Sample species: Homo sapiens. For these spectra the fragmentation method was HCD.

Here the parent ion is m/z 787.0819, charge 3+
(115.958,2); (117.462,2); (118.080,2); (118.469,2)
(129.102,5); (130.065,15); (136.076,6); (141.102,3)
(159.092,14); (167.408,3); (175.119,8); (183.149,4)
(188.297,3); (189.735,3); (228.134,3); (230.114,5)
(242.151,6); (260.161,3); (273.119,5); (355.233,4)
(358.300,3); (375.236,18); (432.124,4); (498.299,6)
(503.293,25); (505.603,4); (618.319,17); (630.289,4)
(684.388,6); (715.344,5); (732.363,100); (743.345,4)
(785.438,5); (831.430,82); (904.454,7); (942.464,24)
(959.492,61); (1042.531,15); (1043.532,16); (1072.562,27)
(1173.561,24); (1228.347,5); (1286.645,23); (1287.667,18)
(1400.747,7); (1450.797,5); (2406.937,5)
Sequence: KEKIWTQEMLLQVNDQSLR [90%]
PTMs: none
Calculated mass: 2358.2366 Da
Share of listed intensity explained: 71%
Species: Homo sapiens
Stretches of unproven order: K1-E8, M9-L10, S17-L18
Assigned peaks:
(115.958,2) "?"; (117.462,2) "?"; (118.080,2) "?"; (118.469,2) "?"
(129.102,5) "?"; (130.065,15) "?"; (136.076,6) "?"; (141.102,3) "?"
(159.092,14) "immonium W"; (167.408,3) "?"; (175.119,8) "y1"; (183.149,4) "?"
(188.297,3) "?"; (189.735,3) "?"; (228.134,3) "QV internal"; (230.114,5) "TQ internal"
(242.151,6) "LQ internal"; (260.161,3) "?"; (273.119,5) "?"; (355.233,4) "LLQ internal"
(358.300,3) "?"; (375.236,18) "y3"; (432.124,4) "?"; (498.299,6) "?"
(503.293,25) "y4"; (505.603,4) "?"; (618.319,17) "y5"; (630.289,4) "?"
(684.388,6) "?"; (715.344,5) "y6-NH3"; (732.363,100) "y6"; (743.345,4) "?"
(785.438,5) "?"; (831.430,82) "y7"; (904.454,7) "?"; (942.464,24) "y8-NH3"
(959.492,61) "y8"; (1042.531,15) "?"; (1043.532,16) "b8"; (1072.562,27) "y9"
(1173.561,24) "?"; (1228.347,5) "?"; (1286.645,23) "?"; (1287.667,18) "b10"
(1400.747,7) "b11"; (1450.797,5) "?"; (2406.937,5) "?"